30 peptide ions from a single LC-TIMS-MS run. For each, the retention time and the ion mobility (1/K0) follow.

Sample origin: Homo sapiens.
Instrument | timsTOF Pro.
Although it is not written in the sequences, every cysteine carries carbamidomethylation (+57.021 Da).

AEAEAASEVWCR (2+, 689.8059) RT 40.6 min; 1/K0 = 0.940
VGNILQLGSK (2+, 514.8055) RT 48.7 min; 1/K0 = 0.855
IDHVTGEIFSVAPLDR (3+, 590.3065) RT 67.9 min; 1/K0 = 0.832
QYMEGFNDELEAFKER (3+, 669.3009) RT 65.9 min; 1/K0 = 0.942
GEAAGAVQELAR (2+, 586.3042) RT 36.3 min; 1/K0 = 0.934
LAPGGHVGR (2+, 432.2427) RT 11.4 min; 1/K0 = 0.793
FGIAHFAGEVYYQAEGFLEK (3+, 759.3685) RT 92.0 min; 1/K0 = 0.934
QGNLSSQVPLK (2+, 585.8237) RT 37.0 min; 1/K0 = 0.924
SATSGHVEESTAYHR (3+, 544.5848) RT 16.2 min; 1/K0 = 0.829
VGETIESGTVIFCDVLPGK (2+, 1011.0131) RT 82.5 min; 1/K0 = 1.167
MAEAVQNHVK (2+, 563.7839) RT 17.4 min; 1/K0 = 0.899
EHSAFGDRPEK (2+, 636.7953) RT 11.1 min; 1/K0 = 0.910
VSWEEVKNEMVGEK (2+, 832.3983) RT 57.1 min; 1/K0 = 1.087
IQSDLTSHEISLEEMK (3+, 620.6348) RT 54.0 min; 1/K0 = 0.857
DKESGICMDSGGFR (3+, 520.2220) RT 39.0 min; 1/K0 = 0.800
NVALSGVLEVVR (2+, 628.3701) RT 72.4 min; 1/K0 = 0.990
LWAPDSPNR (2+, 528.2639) RT 37.3 min; 1/K0 = 0.849
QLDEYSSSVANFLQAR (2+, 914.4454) RT 73.9 min; 1/K0 = 1.129
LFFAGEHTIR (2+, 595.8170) RT 44.6 min; 1/K0 = 0.954
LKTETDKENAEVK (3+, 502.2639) RT 13.8 min; 1/K0 = 0.794
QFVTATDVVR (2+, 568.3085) RT 45.1 min; 1/K0 = 0.925
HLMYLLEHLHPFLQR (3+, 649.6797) RT 75.8 min; 1/K0 = 0.900
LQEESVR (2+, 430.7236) RT 16.8 min; 1/K0 = 0.778
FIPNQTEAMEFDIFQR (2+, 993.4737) RT 84.9 min; 1/K0 = 1.157
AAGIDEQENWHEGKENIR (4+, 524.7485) RT 32.9 min; 1/K0 = 0.817
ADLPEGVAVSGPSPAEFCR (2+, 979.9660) RT 64.0 min; 1/K0 = 1.146
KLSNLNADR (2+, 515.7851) RT 13.5 min; 1/K0 = 0.846
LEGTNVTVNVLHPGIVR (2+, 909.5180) RT 59.4 min; 1/K0 = 1.175
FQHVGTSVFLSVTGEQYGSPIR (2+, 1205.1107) RT 70.2 min; 1/K0 = 1.289
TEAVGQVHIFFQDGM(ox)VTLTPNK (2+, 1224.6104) RT 72.6 min; 1/K0 = 1.308